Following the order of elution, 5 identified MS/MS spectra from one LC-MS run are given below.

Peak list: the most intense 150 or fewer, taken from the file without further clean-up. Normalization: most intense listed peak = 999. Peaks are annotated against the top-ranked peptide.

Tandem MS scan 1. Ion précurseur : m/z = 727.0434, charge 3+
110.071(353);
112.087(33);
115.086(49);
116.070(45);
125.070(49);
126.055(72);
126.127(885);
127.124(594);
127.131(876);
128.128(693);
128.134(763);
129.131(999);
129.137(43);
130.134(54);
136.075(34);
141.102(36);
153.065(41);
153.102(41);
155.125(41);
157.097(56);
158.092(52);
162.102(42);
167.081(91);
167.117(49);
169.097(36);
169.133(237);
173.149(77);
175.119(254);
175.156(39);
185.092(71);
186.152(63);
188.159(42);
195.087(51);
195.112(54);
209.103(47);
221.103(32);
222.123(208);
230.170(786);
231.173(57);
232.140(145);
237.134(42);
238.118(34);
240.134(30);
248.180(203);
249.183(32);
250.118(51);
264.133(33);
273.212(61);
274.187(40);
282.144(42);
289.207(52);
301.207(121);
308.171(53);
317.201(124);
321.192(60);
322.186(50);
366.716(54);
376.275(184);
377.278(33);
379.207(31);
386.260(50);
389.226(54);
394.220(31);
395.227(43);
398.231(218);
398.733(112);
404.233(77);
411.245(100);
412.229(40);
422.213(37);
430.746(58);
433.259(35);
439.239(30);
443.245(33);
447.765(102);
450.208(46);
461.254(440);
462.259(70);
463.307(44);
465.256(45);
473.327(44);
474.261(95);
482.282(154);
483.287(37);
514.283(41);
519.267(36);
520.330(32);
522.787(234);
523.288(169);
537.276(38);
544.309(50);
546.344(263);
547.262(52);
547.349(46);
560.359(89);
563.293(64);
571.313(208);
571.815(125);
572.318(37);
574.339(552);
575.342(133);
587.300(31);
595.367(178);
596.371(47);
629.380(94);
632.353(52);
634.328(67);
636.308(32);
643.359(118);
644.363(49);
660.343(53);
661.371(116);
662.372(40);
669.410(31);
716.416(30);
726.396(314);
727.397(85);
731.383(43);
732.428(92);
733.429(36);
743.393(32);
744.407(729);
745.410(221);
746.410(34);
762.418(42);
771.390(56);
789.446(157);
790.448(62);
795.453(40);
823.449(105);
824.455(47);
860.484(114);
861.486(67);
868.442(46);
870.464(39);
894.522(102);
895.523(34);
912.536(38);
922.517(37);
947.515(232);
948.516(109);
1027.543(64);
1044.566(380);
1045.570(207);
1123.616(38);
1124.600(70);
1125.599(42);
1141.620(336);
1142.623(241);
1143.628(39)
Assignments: 175.12: y1+, 274.19: y2+, 411.25: y3+, 482.28: y4+, 595.37: y5+, 732.43: y6+, 366.72: y6++, 789.45: y7+, 395.23: y7++, 860.48: y8+, 430.75: y8++, 947.52: y9+, 474.26: y9++, 1044.57: y10+, 522.79: y10++, 1141.62: y11+, 571.31: y11++, 317.20: b1+, 404.23: b2+, 461.25: b3+, 574.34: b4+, 661.37: b5+, 158.09: y1-NH3+, 394.22: y3-NH3+, 465.26: y4-NH3+, 1027.54: y10-NH3+, 1123.62: y11-H2O+, 1124.60: y11-NH3+, 443.25: b3-H2O+, 643.36: b5-H2O+, 744.41: b6-H3PO4+, 289.21: a1+, 433.26: a3+, 546.34: a4+, 157.10: int. PS-CO, 167.08: int. PS-H2O, 167.12: int. PP-CO, 185.09: int. PS, 195.09: int. GH, 195.11: int. PP, 209.10: int. AH, 237.13: int. HV, 264.13: int. PPS-H2O, 282.14: int. PPS, 308.17: int. GHL, 322.19: int. HLA, 379.21: int. AGHL, 450.21: int. PSAGH, 547.26: int. PPSAGH, 563.29: int. PSAGHL, 110.07: Imm-H, 112.09: Imm-R-NH3, 230.17: intact tag, 126.13: reporter, 127.12: reporter, 127.13: reporter, 128.13: reporter, 128.13: reporter, 129.13: reporter, 129.14: reporter, 130.13: reporter, 231.17: intact tag M+1, 462.26: b3+ M+1, 483.29: y4+ M+1, 523.29: y10++ M+1, 547.35: a4+ M+1, 571.82: y11++ M+1, 572.32: y11++ M+2, 575.34: b4+ M+1, 596.37: y5+ M+1, 644.36: b5-H2O+ M+1, 662.37: b5+ M+1, 733.43: y6+ M+1, 745.41: b6-H3PO4+ M+1, 746.41: b6-H3PO4+ M+2, 790.45: y7+ M+1, 861.49: y8+ M+1, 948.52: y9+ M+1, 1045.57: y10+ M+1, 1125.60: y11-NH3+ M+1, 1142.62: y11+ M+1, 1143.63: y11+ M+2
Match: (tmt)-SSGLST(ph)PVPPSAGHLAHVR (prob. 98%)

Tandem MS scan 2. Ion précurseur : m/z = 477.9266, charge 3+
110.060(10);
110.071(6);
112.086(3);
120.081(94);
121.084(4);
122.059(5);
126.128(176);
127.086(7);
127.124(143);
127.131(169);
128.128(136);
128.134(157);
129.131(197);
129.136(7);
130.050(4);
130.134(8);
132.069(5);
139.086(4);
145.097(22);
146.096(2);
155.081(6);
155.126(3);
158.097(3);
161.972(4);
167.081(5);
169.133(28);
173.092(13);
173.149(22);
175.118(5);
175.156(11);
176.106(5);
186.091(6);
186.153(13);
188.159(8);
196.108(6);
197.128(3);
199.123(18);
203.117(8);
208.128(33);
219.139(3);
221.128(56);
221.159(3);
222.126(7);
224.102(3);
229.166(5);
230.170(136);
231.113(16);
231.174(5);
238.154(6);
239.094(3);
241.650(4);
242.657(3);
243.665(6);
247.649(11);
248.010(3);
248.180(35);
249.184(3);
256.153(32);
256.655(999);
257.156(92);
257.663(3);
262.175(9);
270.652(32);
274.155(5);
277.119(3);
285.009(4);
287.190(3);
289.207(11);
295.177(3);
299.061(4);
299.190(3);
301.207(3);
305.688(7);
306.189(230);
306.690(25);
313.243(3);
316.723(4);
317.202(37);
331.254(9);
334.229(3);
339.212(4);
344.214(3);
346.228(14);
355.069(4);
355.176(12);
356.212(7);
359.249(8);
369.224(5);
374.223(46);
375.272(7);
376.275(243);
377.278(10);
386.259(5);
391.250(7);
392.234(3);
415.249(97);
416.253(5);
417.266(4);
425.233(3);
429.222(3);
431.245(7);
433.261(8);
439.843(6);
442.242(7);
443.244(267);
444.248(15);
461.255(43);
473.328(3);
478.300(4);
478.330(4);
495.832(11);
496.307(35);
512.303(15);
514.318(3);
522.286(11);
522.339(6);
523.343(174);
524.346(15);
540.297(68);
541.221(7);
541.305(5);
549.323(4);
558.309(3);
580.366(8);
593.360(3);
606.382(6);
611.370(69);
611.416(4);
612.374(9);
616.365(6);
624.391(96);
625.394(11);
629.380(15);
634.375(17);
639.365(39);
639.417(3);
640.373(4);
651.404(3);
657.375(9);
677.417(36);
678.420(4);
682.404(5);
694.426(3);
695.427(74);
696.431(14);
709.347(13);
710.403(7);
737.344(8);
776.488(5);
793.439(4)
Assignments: 376.28: y1+, 523.34: y2+, 262.18: y2++, 624.39: y3+, 695.43: y4+, 317.20: b1+, 374.22: b2+, 541.22: b3+, 737.34: b5+, 359.25: y1-NH3+, 606.38: y3-H2O+, 677.42: y4-H2O+, 339.21: y4-H2O++, 776.49: y5-H2O+, 356.21: b2-H2O+, 443.24: b3-H3PO4+, 540.30: b4-H3PO4+, 639.37: b5-H3PO4+, 710.40: b6-H3PO4+, 289.21: a1+, 346.23: a2+, 709.35: a5+, 120.08: Imm-F, 230.17: intact tag, 126.13: reporter, 127.12: reporter, 127.13: reporter, 128.13: reporter, 128.13: reporter, 129.13: reporter, 129.14: reporter, 130.13: reporter, 121.08: Imm-F M+1, 231.17: intact tag M+1, 377.28: y1+ M+1, 444.25: b3-H3PO4+ M+1, 524.35: y2+ M+1, 541.31: b4-H3PO4+ M+1, 625.39: y3+ M+1, 640.37: b5-H3PO4+ M+1, 678.42: y4-H2O+ M+1, 696.43: y4+ M+1
Match: (tmt)-SGS(ph)PVATFK(tmt) (prob. 99%)

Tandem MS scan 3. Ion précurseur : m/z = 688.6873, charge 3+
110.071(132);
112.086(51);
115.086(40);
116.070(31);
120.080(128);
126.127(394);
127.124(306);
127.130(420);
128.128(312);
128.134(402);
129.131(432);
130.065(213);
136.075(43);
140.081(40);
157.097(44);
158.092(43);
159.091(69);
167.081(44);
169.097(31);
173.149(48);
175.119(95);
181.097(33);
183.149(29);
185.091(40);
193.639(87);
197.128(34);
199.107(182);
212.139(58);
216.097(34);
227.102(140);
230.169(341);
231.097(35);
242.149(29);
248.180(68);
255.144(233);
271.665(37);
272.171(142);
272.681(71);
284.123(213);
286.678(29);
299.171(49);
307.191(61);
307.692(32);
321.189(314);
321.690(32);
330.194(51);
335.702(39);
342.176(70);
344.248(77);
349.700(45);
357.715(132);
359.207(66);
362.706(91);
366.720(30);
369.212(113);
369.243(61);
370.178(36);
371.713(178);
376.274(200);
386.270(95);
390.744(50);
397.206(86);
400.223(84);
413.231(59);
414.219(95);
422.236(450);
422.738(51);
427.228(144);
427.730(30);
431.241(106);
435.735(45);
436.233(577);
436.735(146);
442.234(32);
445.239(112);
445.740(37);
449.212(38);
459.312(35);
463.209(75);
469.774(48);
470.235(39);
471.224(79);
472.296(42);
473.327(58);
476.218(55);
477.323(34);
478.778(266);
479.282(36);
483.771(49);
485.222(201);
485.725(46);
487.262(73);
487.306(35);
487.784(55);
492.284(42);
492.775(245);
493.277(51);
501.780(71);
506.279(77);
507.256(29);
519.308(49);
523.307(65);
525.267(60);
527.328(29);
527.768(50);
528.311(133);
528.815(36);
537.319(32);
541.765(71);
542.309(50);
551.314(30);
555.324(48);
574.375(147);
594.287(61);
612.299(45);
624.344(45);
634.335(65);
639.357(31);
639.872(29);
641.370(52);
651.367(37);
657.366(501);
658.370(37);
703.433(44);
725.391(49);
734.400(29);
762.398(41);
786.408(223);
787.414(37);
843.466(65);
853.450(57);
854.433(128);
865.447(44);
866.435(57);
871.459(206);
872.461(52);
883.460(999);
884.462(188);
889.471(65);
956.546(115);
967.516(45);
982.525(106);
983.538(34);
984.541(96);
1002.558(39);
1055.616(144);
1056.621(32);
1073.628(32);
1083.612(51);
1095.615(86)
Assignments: 175.12: y1+, 272.17: y2+, 359.21: y3+, 487.26: y4+, 657.37: y6+, 786.41: y7+, 883.46: y8+, 442.23: y8++, 982.53: y9+, 1095.62: y10+, 386.27: b1+, 193.64: b1++, 286.68: b2++, 370.18: b3++, 485.22: b5++, 541.77: b6++, 158.09: y1-NH3+, 255.14: y2-NH3+, 342.18: y3-NH3+, 470.24: y4-NH3+, 639.36: y6-H2O+, 865.45: y8-H2O+, 866.44: y8-NH3+, 555.32: b2-NH3+, 641.37: b3-H3PO4+, 321.19: b3-H3PO4++, 371.71: b4-H3PO4++, 871.46: b5-H3PO4+, 436.23: b5-H3PO4++, 476.22: b5-H2O++, 984.54: b6-H3PO4+, 492.78: b6-H3PO4++, 1083.61: b7-H3PO4+, 542.31: b7-H3PO4++, 157.10: int. SP-CO, 167.08: int. SP-H2O, 185.09: int. SP, 197.13: int. VP, 199.11: int. PE-CO, 216.10: int. QS, 227.10: int. PE, 231.10: int. TE, 242.15: int. LQ, 284.12: int. PEG, 299.17: int. GLQ, 397.21: int. PEGL, 525.27: int. PEGLQ, 612.30: int. PEGLQS, 112.09: Imm-R-NH3, 159.09: Imm-W, 230.17: intact tag, 126.13: reporter, 127.12: reporter, 127.13: reporter, 128.13: reporter, 128.13: reporter, 129.13: reporter, 321.69: b3-H3PO4++ M+1, 436.74: b5-H3PO4++ M+1, 485.73: b5++ M+1, 493.28: b6-H3PO4++ M+1, 658.37: y6+ M+1, 787.41: y7+ M+1, 872.46: b5-H3PO4+ M+1, 884.46: y8+ M+1
Match: (tmt)-RWS(ph)TELVPEGLQSPR (prob. 85%) or (tmt)-RWST(ph)ELVPEGLQSPR (prob. 15%)

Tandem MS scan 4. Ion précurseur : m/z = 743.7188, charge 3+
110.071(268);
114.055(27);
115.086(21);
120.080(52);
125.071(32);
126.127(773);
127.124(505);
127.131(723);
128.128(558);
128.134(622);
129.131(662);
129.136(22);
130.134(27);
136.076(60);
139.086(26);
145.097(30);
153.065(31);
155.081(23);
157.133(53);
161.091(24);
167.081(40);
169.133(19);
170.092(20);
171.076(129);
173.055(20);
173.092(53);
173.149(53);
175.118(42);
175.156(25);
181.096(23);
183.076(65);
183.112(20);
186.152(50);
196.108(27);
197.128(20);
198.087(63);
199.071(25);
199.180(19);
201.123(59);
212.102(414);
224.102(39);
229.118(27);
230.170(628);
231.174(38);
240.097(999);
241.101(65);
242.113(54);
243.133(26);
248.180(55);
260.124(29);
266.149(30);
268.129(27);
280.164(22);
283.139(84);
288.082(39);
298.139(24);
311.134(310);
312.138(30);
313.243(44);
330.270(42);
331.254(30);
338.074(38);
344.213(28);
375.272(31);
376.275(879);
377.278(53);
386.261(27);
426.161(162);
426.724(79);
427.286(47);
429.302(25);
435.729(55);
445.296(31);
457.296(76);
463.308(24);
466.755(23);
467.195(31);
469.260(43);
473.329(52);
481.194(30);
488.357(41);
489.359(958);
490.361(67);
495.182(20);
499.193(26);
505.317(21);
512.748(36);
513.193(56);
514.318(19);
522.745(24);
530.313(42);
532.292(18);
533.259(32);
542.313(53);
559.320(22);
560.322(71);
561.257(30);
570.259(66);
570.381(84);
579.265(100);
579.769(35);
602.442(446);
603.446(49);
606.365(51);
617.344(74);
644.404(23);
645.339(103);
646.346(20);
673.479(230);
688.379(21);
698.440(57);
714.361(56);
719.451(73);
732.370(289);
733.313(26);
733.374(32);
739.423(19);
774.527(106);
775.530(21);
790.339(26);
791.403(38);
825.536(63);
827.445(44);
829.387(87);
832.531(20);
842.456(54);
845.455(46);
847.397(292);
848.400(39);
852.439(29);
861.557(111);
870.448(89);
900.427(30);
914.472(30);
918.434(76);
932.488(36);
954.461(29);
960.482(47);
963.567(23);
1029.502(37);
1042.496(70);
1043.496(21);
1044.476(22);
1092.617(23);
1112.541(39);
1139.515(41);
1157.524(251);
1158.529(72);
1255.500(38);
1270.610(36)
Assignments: 376.28: y1+, 489.36: y2+, 602.44: y3+, 673.48: y4+, 774.53: y5+, 861.56: y6+, 114.06: b1+, 338.07: b3+, 1255.50: b10+, 183.08: b2-H3PO4+, 240.10: b3-H3PO4+, 311.13: b4-H3PO4+, 426.16: b5-H3PO4+, 513.19: b6-H3PO4+, 870.45: b7-H3PO4+, 435.73: b7-H3PO4++, 1042.50: b9-H3PO4+, 1157.52: b10-H3PO4+, 579.27: b10-H3PO4++, 1270.61: b11-H3PO4+, 918.43: b16-H2O++, 145.10: int. TA-CO, 155.08: int. TA-H2O, 173.06: int. GD, 173.09: int. TA, 183.11: int. LS-H2O, 201.12: int. LS, 229.12: int. DL, 242.11: int. STA-H2O, 260.12: int. STA, 288.08: int. GDD, 427.29: int. SK(tmt)-H2O, 445.30: int. SK(tmt), 530.31: int. K(tmt)GD, 542.31: int. DSK(tmt)-H2O, 560.32: int. DSK(tmt), 617.34: int. DSK(tmt)G, 645.34: int. K(tmt)GDD, 230.17: intact tag, 126.13: reporter, 127.12: reporter, 127.13: reporter, 128.13: reporter, 128.13: reporter, 129.13: reporter, 129.14: reporter, 130.13: reporter, 231.17: intact tag M+1, 241.10: b3-H3PO4+ M+1, 312.14: b4-H3PO4+ M+1, 377.28: y1+ M+1, 490.36: y2+ M+1, 579.77: b10-H3PO4++ M+1, 603.45: y3+ M+1, 646.35: int. K(tmt)GDD M+1, 775.53: y5+ M+1, 1043.50: b9-H3PO4+ M+1, 1158.53: b10-H3PO4+ M+1
Match: (ac)-AS(ph)GADSK(tmt)GDDLSTAILK(tmt) (prob. 99%)

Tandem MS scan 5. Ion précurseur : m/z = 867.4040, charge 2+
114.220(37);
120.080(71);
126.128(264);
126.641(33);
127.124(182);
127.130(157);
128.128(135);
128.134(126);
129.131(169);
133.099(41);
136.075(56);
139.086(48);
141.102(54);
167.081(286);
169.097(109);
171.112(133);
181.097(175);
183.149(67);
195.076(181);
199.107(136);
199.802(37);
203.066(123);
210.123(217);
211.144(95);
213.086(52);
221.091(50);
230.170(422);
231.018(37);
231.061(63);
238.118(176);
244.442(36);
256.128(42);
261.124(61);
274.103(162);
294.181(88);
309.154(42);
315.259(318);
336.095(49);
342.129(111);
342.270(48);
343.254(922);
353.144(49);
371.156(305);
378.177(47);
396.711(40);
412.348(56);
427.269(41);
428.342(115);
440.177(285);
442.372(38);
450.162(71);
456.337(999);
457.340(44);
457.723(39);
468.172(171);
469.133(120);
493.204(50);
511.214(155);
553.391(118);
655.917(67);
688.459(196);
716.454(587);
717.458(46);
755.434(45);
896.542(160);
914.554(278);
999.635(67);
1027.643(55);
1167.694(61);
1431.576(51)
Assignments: 469.13: y4+, 343.25: b1+, 456.34: b2+, 553.39: b3+, 716.45: b4+, 914.55: b6+, 1027.64: b7+, 203.07: y2-H3PO4+, 274.10: y3-H3PO4+, 371.16: y4-H3PO4+, 896.54: b6-H2O+, 1167.69: b9-H3PO4+, 315.26: a1+, 428.34: a2+, 688.46: a4+, 141.10: int. PA-CO, 169.10: int. PA, 171.11: int. PT-CO, 181.10: int. PT-H2O, 183.15: int. LP-CO, 199.11: int. PT, 211.14: int. LP, 261.12: int. PY, 336.10: int. AS(ph)P, 136.08: Imm-Y, 230.17: intact tag, 126.13: reporter, 127.12: reporter, 127.13: reporter, 128.13: reporter, 128.13: reporter, 129.13: reporter, 457.34: b2+ M+1, 717.46: b4+ M+1
Match: (tmt)-LLPYPTLAS(ph)PAS(ph)D (prob. 99%)

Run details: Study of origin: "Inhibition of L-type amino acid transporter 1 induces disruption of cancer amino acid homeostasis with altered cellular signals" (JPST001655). The analysed material came from Homo sapiens. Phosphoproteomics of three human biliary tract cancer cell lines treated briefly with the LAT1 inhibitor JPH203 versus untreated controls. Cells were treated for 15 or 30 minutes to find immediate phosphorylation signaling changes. Sample details: material: biliary tract cancer cells; strain: KKU-100; time: 15 min; extract: Fe(III)-IMAC phosphopeptide enrichment. Protease for the digest: trypsin. Instrument = Q Exactive.